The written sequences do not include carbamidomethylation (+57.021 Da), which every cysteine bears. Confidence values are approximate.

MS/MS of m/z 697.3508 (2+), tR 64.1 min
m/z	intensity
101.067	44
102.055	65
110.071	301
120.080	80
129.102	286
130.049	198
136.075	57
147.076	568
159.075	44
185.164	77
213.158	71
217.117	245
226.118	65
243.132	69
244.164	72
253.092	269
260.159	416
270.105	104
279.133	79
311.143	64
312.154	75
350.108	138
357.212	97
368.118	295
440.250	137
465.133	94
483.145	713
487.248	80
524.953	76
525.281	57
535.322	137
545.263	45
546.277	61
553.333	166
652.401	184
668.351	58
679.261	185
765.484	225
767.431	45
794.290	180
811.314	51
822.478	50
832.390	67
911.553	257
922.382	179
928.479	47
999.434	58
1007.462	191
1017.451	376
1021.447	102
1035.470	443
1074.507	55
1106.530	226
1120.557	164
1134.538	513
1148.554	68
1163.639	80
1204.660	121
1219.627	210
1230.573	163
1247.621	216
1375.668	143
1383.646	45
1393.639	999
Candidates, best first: {"DDHDPVDKIVLQ": 0.99}
Modifications: none; Molecular formula: C60H96N16O22; Theoretical neutral mass: 1392.6885 Da; Precursor mass error: -1.0 ppm; Intensity explained: 59%; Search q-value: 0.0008; Source protein: Heterogeneous nuclear ribonucleoproteins A2/B1 (Hnrnpa2b1, O88569); Organism: Mus musculus; Residues the ladder does not order: P5-V6
Assigned peaks: 147.076 [y1] | 260.159 [y2] | 911.553 [y8] | 1163.639 [y10] | 368.118 [b3] | 483.145 [b4] | 679.261 [b6] | 794.290 [b7] | 922.382 [b8] | 1035.470 [b9] | 1134.538 [b10] | 1247.621 [b11] | 130.049 [y1-NH3] | 243.132 [y2-NH3] | 350.108 [b3-H2O] | 465.133 [b4-H2O] | 1017.451 [b9-H2O] | 1219.627 [a11] | 185.164 [internal IV-CO] | 213.158 [internal IV] | 253.092 [internal DH] | 312.154 [internal DPV] | 357.212 [internal DKI] | 440.250 [internal PVDK] | 553.333 [internal PVDKI] | 652.401 [internal PVDKIV] | 110.071 [imm H]

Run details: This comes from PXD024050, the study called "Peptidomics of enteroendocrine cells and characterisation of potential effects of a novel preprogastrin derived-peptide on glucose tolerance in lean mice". The sample is from Mus musculus. The experiment did not involve protease digestion of the sample. Instrument: Q Exactive.